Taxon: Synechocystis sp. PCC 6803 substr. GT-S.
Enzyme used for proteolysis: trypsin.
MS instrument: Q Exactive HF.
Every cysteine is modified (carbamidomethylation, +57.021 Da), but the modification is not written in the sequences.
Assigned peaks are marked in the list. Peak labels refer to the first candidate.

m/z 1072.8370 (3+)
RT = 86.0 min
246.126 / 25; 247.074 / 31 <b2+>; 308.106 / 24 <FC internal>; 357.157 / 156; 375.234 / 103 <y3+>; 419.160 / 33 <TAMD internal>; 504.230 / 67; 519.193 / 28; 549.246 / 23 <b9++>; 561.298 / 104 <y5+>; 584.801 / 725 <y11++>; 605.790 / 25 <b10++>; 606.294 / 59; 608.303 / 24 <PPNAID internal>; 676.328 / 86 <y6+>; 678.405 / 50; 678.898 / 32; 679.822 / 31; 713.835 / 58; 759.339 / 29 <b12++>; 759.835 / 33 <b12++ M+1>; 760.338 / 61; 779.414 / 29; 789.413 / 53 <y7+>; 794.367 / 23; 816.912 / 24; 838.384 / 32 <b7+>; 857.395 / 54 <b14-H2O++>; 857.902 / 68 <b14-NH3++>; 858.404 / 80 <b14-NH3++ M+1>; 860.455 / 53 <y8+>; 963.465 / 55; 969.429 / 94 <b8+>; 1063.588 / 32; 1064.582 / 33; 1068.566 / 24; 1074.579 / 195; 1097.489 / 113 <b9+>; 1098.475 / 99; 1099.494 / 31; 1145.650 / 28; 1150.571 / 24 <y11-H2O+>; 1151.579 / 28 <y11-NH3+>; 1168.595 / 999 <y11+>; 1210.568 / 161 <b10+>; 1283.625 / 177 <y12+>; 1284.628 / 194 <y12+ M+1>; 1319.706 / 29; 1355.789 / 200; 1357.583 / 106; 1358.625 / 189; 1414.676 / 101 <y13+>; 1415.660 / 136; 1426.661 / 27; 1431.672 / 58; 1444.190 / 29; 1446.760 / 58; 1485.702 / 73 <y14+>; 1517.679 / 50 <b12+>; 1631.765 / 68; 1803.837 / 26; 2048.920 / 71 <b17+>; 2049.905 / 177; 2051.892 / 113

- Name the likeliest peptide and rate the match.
  DMVQNHLMQLFCLTAMDPPNAIDADSIR, 0.99

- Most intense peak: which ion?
  It is y11+ at m/z 1168.595: the last 11 residues (PPNAIDADSIR), charge 1+.

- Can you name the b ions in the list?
  b2, b7, b8, b9, b10, b12 and b17.

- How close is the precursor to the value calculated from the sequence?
  Error in ppm: +0.6 (calculated m/z 1072.8363).

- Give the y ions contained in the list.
  y3, y5, y6, y7, y8, y11, y12, y13 and y14.